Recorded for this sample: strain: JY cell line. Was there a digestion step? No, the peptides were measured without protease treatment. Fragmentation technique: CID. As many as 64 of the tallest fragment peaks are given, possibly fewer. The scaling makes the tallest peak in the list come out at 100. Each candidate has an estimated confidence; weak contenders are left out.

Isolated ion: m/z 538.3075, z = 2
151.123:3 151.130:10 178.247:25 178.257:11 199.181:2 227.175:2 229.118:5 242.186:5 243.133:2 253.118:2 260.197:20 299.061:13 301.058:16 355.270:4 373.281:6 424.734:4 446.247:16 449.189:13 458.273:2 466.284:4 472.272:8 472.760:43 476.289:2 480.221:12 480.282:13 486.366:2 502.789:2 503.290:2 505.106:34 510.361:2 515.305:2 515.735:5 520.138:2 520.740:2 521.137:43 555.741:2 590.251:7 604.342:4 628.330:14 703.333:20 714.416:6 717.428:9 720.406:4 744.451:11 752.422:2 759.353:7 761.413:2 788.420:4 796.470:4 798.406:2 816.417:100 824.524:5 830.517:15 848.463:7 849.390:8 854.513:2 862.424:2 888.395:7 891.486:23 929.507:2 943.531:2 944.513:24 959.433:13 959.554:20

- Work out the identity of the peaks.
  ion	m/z
y2	260.20
y3	373.28
y4	486.37
y6	744.45
y7	891.49
y7 2+	446.25
y8 2+	502.79
b5	590.25
b6	703.33
b7	816.42
b8	944.51
b8 2+	472.76
y3-H2O	355.27
b7-CH4SO	752.42
b7-H2O	798.41
a7	788.42
IL-CO internal	199.18
IL internal	227.18
EI internal	243.13
y8 2+ M+1	503.29

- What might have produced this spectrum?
  ALM(ox)EEILKL 99%
Likely co-fragmented peptide: KLYAGAILEV, charge 2, m/z 538.82; its peaks: b2 242.19, b4 476.29, b6 604.34, b7 717.43, b8 830.52, b9 959.55